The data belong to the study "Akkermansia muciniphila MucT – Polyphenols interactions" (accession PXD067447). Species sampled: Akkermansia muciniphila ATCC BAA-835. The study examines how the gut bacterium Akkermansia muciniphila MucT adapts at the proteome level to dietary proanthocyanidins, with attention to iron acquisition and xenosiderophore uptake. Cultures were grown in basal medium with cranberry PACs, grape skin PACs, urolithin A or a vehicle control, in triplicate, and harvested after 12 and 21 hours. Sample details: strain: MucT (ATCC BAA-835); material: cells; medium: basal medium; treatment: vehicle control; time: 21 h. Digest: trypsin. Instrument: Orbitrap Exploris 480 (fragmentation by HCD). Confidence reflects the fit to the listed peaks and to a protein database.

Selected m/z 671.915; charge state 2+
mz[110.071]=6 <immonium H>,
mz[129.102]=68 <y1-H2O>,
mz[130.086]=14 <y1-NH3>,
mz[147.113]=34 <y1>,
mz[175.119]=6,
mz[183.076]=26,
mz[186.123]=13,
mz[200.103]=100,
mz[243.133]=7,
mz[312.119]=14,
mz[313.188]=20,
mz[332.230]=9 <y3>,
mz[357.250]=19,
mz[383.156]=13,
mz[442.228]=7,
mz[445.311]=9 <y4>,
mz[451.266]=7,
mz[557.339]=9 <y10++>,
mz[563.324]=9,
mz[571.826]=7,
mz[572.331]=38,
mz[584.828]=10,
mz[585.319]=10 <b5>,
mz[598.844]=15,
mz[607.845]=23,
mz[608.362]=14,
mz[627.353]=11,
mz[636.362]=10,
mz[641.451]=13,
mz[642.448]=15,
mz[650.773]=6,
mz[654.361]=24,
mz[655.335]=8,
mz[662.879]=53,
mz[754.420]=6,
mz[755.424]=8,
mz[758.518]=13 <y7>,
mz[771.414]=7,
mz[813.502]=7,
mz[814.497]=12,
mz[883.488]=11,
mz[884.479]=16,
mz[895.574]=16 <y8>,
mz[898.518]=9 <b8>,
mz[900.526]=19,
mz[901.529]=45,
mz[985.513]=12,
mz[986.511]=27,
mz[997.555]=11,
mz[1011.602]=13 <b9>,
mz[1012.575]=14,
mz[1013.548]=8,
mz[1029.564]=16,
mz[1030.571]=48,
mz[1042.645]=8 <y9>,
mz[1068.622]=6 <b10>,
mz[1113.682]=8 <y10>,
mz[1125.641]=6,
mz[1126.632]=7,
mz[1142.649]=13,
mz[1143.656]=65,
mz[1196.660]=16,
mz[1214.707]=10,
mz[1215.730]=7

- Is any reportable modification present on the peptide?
  Negative.

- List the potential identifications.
  KTAFHTVILGKK
P(correct): 0.99

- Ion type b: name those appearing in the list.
  b5, b8, b9 and b10.

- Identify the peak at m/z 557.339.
  mz=557.339; ion=y10++; description=the last 10 residues (AFHTVILGKK), charge 2+